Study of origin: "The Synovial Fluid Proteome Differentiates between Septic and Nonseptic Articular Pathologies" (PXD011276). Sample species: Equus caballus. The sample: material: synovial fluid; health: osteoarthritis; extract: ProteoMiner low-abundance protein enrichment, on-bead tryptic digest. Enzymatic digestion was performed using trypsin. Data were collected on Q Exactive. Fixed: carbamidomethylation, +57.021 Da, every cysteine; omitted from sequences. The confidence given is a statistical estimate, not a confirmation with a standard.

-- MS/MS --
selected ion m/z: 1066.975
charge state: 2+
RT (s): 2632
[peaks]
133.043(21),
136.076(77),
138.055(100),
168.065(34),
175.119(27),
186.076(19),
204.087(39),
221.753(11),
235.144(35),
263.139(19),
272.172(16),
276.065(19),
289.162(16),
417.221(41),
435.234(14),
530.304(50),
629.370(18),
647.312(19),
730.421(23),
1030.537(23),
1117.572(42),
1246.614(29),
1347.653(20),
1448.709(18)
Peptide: VYCDM(ox)TTESGGWTVIQNR 99%
Chemical formula: C89H137N25O32S2 | Monoisotopic mass: 2131.9303 Da | Explained intensity: 65% | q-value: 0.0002 | From protein: Fibrinogen beta chain (FGB, F6PH38) | Neutral mass: 2131.935 Da | Residues the ladder does not order: V1-Y2, C3-M5, G10-W12
Labelled peaks:
mz,ion
175.119,y1
289.162,y2
417.221,y3
530.304,y4
629.370,y5
730.421,y6
1030.537,y9
1117.572,y10
1246.614,y11
1347.653,y12
1448.709,y13
263.139,b2
235.144,a2
276.065,int. CD
133.043,immonium C(cam)
136.076,immonium Y